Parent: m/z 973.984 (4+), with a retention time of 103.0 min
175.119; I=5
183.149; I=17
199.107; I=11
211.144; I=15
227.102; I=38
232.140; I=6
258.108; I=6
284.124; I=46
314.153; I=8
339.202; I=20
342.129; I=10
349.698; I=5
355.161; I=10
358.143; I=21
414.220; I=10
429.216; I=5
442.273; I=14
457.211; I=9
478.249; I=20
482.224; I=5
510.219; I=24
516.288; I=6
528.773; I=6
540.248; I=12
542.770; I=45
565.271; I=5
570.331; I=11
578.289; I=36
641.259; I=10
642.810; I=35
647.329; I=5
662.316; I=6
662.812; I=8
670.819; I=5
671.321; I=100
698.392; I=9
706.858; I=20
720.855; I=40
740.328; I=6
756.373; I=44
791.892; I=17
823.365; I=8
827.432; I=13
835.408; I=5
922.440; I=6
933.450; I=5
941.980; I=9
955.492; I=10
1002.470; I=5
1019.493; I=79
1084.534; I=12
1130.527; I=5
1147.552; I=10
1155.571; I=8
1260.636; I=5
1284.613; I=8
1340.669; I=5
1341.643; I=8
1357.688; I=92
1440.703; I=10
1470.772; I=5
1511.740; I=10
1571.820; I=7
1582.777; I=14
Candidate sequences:
  [TMTpro]-HQQEQEAEGVAAPADPEMVTLPLQPSSTMGQVGR (0.99)
Molecular formula: C158[13C]7H267N45[15N]2O57S2
Explained intensity: 92%
Cleavages seen: 25 of 33
From protein: Bcl-2 homologous antagonist/killer (BAK1, Q16611)
Protein's organism: Homo sapiens
Precursor neutral mass: 3891.907 Da
Order not fixed by the main ion series: P13-D15, P16-V19, S27-T28, G30-V32
Identified fragments:
m/z 175.119: y1
m/z 183.149: int. LP-CO
m/z 199.107: int. PE-CO
m/z 211.144: int. LP
m/z 227.102: int. PE
m/z 232.140: y2
m/z 258.108: int. QE
m/z 284.124: int. PAD
m/z 339.202: int. PLQ
m/z 342.129: int. DPE
m/z 349.698: b3(2+)
m/z 355.161: int. APAD
m/z 358.143: int. PEM
m/z 414.220: b4(2+)
m/z 442.273: b1
m/z 457.211: int. PEMV
m/z 478.249: b5(2+)
m/z 510.219: int. PADPE
m/z 516.288: y5
m/z 542.770: b6(2+)
m/z 565.271: y11-H2O(2+)
m/z 570.331: b2
m/z 578.289: b7(2+)
m/z 641.259: int. PADPEM
m/z 642.810: b8(2+)
m/z 647.329: y6
m/z 662.316: b9-H2O(2+)
m/z 662.812: b9-NH3(2+)
m/z 671.321: b9(2+)
m/z 698.392: b3
m/z 720.855: b10(2+)
m/z 756.373: b11(2+)
m/z 791.892: b12(2+)
m/z 827.432: b4
m/z 835.408: y8
m/z 922.440: y9
m/z 933.450: b15(2+)
m/z 955.492: b5
m/z 1002.470: y10-NH3
m/z 1019.493: y10
m/z 1084.534: b6
m/z 1130.527: y11-NH3
m/z 1147.552: y11
m/z 1155.571: b7
m/z 1260.636: y12
m/z 1284.613: b8
m/z 1340.669: y13-NH3
m/z 1341.643: b9
m/z 1357.688: y13
m/z 1440.703: b10
m/z 1470.772: y14
m/z 1511.740: b11
m/z 1571.820: y15
m/z 1582.777: b12

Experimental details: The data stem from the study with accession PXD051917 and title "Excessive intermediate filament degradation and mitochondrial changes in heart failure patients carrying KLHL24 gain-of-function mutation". Sample origin: Homo sapiens. The proteins had been digested by trypsin. Measured on Orbitrap Exploris 480 (HCD).